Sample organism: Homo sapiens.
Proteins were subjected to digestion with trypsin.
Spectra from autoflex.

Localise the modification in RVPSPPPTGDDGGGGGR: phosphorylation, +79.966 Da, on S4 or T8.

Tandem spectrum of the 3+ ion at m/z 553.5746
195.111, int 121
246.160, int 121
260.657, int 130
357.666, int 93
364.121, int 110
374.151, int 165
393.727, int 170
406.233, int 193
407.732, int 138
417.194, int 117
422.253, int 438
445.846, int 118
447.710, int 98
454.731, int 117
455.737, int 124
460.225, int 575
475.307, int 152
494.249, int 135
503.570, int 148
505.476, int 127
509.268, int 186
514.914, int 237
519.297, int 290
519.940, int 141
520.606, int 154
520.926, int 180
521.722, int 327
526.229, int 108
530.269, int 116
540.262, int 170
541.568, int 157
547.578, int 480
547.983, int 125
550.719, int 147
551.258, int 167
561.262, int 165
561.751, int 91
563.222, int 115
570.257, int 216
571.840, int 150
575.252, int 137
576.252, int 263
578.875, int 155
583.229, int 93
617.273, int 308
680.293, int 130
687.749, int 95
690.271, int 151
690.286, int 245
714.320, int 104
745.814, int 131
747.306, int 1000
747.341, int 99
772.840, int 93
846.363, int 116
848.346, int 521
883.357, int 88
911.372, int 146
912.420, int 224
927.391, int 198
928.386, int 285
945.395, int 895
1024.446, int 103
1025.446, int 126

S4 fits y12++ at 521.722, y10 at 848.346 and y11 at 945.395; the alternative, T8, fails to. site: S4 | peptide: RVPS[+79.9663]PPPTGDDGGGGGR.

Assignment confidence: 99%
Annotated peaks: 195.111 = internal-PP | 357.666 = b6++ | 364.121 = internal-VPS[+79.9663] | 374.151 = y9++ | 407.732 = b8-H3PO4++ | 422.253 = b4-H3PO4 | 447.710 = b8-H2O++ | 460.225 = y6 | 519.297 = b5-H3PO4 | 520.926 = parent-H3PO4+++ | 521.722 = y12++ | 547.578 = parent-H2O+++ | 551.258 = b11-H3PO4++ | 561.262 = y13-H2O++ | 561.751 = y13-NH3++ | 570.257 = y13++ | 575.252 = y7 | 583.229 = internal-PPTGDD | 617.273 = b5 | 690.286 = y8 | 714.320 = b6 | 747.306 = y9 | 848.346 = y10 | 912.420 = b8 | 927.391 = y11-H2O | 928.386 = y11-NH3 | 945.395 = y11 | 1024.446 = y12-H2O | 1025.446 = y12-NH3